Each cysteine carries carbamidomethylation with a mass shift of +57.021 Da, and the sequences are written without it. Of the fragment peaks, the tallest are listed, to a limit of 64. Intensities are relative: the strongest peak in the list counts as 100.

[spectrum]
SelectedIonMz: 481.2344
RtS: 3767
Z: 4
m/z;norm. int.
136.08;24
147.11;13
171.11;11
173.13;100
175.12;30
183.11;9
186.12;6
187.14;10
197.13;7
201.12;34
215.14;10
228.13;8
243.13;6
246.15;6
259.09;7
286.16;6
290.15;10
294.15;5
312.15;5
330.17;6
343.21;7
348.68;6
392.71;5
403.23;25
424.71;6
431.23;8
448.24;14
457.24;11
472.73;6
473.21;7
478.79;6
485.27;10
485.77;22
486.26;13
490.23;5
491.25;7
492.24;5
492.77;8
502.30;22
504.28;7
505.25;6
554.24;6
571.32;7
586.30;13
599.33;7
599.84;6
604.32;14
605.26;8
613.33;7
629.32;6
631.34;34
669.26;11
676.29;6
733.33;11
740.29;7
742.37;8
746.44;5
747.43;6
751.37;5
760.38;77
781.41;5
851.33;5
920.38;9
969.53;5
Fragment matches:
| m/z | ion |
|---|---|
| 147.11 | y1 +K |
| 294.15 | y2 +M[Oxidation] |
| 554.24 | y4 +EM |
| 669.26 | y5 +D |
| 740.29 | y6 +A |
| 186.12 | b2 +KG |
| 599.33 | b5 +HYL |
| 457.24 | b8++ +NVT |
| 492.77 | b9++ +A |
| 490.23 | y4-CH4SO |
| 605.26 | y5-CH4SO |
| 676.29 | y6-CH4SO |
| 920.38 | y8-H2O |
| 348.68 | b6-NH3++ |
| 448.24 | b8-H2O++ |
| 136.08 | Imm-Y |
Possible sequences:
* KGHYLNVTAPTADEMM[Oxidation]K | 80%
* KGHYLNVTAPTADEM[Oxidation]MK | 20%
Observed mass: 1920.908 Da

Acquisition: Metaproteomic study of gill tissue from the lucinid clam Loripes orbiculatus collected in intertidal seagrass meadows at two sites, characterising the sulfur-oxidizing symbiont and a novel intracellular Shewanella symbiont. Twenty specimens (10 per site) were analysed. Sample details: organism: Loripes orbiculatus with symbionts (Candidatus Thiodiazotropha taylori, Shewanella sp.); material: gill tissue; setting: intertidal seagrass sediment. Proteins were subjected to digestion with trypsin. Fragmentation by HCD; spectra measured on Q Exactive HF.